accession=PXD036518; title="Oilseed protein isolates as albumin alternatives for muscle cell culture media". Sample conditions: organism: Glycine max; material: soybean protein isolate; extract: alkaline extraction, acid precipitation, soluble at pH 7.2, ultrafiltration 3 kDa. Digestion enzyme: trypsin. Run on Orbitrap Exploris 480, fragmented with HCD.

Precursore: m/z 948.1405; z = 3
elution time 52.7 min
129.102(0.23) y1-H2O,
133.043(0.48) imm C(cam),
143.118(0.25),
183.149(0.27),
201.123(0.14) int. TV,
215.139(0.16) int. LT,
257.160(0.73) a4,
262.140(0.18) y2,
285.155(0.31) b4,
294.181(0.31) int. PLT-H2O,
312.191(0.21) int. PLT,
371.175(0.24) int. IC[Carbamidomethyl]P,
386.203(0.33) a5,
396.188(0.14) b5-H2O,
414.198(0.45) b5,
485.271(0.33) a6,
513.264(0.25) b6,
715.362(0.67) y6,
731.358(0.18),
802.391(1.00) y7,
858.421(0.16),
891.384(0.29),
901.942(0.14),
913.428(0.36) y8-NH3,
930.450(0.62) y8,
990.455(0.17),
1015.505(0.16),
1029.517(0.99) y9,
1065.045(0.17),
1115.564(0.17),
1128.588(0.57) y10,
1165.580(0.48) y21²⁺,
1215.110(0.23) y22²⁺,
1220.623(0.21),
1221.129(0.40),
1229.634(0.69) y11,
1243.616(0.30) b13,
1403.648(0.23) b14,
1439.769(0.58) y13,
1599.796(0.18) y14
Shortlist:
1. GGGIEVDSTGKEIC[Carbamidomethyl]PLTVVQSPNELDK (0.90)
Calculated mass: 2841.4066 Da
Explained intensity: 82%
Cleavages seen: 12 of 26
From protein: Kunitz-type trypsin inhibitor KTI1 (KTI1, P25272)
Precursor neutral mass: 2841.400 Da
Residues whose order the peaks leave open: G1-I4, D7-I13, P15-L16, P22-L25, D26-K27